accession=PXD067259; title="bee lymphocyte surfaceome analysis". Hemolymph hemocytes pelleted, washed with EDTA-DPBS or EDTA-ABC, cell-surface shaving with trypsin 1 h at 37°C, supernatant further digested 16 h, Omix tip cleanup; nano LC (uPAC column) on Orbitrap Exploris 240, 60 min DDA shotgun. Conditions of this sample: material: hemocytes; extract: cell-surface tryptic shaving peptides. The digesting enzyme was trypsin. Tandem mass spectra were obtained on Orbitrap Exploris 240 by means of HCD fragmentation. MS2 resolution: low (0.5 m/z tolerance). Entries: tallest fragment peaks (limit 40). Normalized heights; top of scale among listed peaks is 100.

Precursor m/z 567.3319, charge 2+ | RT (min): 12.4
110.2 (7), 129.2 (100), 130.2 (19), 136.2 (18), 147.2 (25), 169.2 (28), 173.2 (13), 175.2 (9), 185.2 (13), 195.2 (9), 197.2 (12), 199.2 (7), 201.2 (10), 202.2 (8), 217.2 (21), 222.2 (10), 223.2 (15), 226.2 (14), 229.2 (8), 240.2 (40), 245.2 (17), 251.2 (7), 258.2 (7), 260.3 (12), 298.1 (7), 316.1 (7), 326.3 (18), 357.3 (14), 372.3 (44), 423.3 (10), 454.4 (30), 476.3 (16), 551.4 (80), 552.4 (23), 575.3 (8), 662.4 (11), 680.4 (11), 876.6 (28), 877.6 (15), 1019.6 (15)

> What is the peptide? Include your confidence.
EKPVEPPPLK (very strong, 99%)

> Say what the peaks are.
129.2  y1-H2O
147.2  y1
240.2  b2-H2O
258.2  b2
260.3  y2
357.3  y3
454.4  y4 or b4
551.4  y5
552.4  y5 M+1
662.4  b6-H2O or y6-H2O
680.4  b6 or y6
876.6  y8
877.6  y8 M+1